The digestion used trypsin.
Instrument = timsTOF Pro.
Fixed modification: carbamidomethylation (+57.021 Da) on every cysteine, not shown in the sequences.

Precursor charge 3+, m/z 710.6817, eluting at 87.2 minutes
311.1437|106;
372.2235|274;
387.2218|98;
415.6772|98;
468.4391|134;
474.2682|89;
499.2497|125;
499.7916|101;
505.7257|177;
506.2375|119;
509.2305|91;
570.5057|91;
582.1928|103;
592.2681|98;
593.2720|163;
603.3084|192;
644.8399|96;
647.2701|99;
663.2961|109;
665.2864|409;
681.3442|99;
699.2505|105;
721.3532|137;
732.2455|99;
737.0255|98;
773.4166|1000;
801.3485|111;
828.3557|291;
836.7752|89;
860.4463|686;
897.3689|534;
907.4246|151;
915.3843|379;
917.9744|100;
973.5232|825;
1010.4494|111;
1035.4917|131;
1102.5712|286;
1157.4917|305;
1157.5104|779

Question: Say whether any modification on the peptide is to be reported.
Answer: None to report.

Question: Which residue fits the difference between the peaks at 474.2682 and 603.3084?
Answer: The gap comes to 129.0402. The residue that fits is glutamate (E), residue mass 129.0426.

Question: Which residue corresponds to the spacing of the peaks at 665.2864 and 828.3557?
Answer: Gap: 163.0693 | Match: tyrosine (Y) | Residue mass: 163.0633

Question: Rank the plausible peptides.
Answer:
1. DHSPDLYSLELSGLEELGR	99%

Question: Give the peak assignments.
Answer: 474.2682 [y4]; 603.3084 [y5]; 773.4166 [y7]; 860.4463 [y8]; 973.5232 [y9]; 1102.5712 [y10]; 665.2864 [b6]; 828.3557 [b7]; 915.3843 [b8]; 1157.5104 [b10]; 647.2701 [b6-H2O]; 897.3689 [b8-H2O]; 1010.4494 [b9-H2O]; 505.7257 [b9-H2O++]
Looks chimeric with: EYFIGIQEIQWDYAPAGK [z=3] - 372.2235 [y4]; 721.3532 [y7]; 907.4246 [y8]; 1035.4917 [y9]